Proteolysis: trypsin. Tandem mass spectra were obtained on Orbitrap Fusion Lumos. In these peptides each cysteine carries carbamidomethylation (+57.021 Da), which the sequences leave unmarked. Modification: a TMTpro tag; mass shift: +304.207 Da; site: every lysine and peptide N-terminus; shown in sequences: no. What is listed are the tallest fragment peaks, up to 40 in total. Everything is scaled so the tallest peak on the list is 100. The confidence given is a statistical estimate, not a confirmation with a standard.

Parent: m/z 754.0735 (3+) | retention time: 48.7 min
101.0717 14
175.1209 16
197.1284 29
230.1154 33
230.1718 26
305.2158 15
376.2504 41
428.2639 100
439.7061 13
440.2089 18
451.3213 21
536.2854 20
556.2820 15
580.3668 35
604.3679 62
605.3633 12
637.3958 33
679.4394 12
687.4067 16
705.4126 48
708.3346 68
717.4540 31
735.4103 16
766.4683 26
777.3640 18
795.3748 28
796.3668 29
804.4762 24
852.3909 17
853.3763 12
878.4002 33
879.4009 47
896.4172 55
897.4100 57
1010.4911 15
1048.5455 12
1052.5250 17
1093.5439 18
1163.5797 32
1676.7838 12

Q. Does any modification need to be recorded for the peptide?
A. No modifications to list.

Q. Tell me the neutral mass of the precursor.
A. 2259.199 Da, from (m/z − 1.00728) × 3.

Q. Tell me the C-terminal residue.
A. It is lysine (K).

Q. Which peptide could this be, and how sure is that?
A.
- ALDTVEDDMSISVEK: 0.99

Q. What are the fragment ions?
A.
305.2158	tag ion
376.2504	b1+
451.3213	y1+
580.3668	y2+
604.3679	b3+
679.4394	y3+
687.4067	b4-H2O+
705.4126	b4+
766.4683	y4+
804.4762	b5+
1048.5455	b7+
1163.5797	b8+